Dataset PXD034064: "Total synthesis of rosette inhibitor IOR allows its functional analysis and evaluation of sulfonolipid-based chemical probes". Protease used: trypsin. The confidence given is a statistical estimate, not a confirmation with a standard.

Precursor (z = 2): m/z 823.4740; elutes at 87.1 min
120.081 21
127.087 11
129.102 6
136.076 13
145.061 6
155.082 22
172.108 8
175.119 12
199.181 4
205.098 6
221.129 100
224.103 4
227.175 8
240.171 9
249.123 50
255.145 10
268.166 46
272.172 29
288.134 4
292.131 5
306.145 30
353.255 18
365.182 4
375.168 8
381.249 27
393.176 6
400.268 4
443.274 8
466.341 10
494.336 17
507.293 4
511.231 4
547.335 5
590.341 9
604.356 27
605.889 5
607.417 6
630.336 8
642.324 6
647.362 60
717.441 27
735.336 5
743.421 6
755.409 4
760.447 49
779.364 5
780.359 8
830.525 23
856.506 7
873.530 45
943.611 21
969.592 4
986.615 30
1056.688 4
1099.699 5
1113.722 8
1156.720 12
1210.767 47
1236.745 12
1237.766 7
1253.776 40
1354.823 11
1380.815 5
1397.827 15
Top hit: TFGSPGLLLLGFK[Carbamyl]PR
Confidence: 0.90
Mods: carbamylation on K13
Formula: C78H124N20O19
Calculated monoisotopic mass: 1644.9352 Da
Matched intensity: 72%
Backbone bonds with an ion: 13 of 14
Marked peaks: a2 = 221.129, y5 = 647.362, b2 = 249.123, y6 = 760.447, internal PGL = 268.166, y7 = 873.530, y11 = 1253.776, y8 = 986.615, b3 = 306.145, y2 = 272.172, internal PGLL = 381.249, internal PG = 155.082, imm F = 120.081, internal PGLLL = 494.336, y13 = 1397.827, y10 = 1156.720, y11-NH3 = 1236.745, y1 = 175.119, internal PG-CO = 127.087, y2-NH3 = 255.145, y4 = 590.341, y5-NH3 = 630.336, y3 = 443.274, b4-H2O = 375.168, internal LL = 227.175, y7-NH3 = 856.506, internal FG = 205.098, internal GS = 145.061, y6-NH3 = 743.421, b4 = 393.176, b7-H2O = 642.324, internal PGLLLL = 607.417, y9 = 1099.699, internal FGS = 292.131, a4 = 365.182, b3-H2O = 288.134, y8-NH3 = 969.592, internal LL-CO = 199.181, b8-H2O = 755.409